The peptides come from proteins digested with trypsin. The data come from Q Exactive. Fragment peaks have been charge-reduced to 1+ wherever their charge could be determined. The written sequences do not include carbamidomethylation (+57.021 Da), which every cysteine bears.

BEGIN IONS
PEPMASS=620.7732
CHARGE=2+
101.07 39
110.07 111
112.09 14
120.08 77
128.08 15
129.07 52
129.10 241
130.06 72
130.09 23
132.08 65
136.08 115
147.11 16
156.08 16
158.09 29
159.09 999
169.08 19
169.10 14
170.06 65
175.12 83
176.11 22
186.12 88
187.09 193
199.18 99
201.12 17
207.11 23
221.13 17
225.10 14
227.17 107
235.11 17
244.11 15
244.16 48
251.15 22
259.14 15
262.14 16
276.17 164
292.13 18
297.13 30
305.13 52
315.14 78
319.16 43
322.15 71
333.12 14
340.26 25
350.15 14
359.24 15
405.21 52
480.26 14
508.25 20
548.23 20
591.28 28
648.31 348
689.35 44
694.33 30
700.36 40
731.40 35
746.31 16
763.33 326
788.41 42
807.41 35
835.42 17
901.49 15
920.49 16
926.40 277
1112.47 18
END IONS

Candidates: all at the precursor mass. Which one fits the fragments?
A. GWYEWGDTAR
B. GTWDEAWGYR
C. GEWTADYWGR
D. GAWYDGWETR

D. Matched b and y ions: 2 for A, 1 for B, 1 for C and 10 for D.

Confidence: very strong, 99%
Fragment matches: 175.12: y1 | 276.17: y2 | 405.21: y3 | 591.28: y4 | 648.31: y5 | 763.33: y6 | 926.40: y7 | 1112.47: y8 | 129.07: b2 | 315.14: b3 | 158.09: y1-NH3 | 259.14: y2-NH3 | 746.31: y6-NH3 | 548.23: y8-NH3^2 | 297.13: b3-H2O | 101.07: a2 | 244.11: int. GW | 322.15: int. WY-CO | 350.15: int. WY | 112.09: immonium R-NH3 | 136.08: immonium Y | 159.09: immonium W